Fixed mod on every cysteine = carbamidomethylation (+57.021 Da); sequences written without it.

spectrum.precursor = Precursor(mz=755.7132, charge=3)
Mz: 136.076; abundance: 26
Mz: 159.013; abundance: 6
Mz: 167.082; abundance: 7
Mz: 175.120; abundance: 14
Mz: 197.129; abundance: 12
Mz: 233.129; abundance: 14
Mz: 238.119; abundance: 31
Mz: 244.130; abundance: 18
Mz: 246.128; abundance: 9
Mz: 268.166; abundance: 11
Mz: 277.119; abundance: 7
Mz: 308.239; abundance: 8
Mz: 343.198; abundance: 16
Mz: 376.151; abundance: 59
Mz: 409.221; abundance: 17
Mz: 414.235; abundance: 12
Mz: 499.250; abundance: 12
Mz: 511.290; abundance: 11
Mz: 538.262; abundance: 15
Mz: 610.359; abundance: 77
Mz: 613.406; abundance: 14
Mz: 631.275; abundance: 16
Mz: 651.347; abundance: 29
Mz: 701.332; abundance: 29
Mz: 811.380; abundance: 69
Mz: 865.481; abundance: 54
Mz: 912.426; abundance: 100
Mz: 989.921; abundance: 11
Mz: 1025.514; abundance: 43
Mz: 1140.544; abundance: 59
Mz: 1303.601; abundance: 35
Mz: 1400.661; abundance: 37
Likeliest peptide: KDPVAVPSAPYDITCLESFR (prob. 0.99)
Mods: only the fixed ones; Elemental formula: C101H157N25O32S; Calculated monoisotopic mass: 2264.1147 Da; Bonds covered: 13 of 19; Protein: Myomesin-1 (Myom1, Q62234); Organism: Mus musculus
Peak annotations:
y7: 912.426
b6: 610.359
y6: 811.380
y9: 1140.544
int PYD: 376.151
b9: 865.481
y8: 1025.514
y11: 1400.661
y10: 1303.601
y5: 651.347
imm. Y: 136.076
b2: 244.130
y3: 409.221
int PSAPYD: 631.275
y4: 538.262
y1: 175.120
int PV: 197.129
b5: 511.290
int PVA: 268.166

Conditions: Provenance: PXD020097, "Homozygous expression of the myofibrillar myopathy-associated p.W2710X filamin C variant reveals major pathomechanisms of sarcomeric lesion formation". The sample analysed here came from Mus musculus. Protease used: trypsin. Spectrometer: Q Exactive.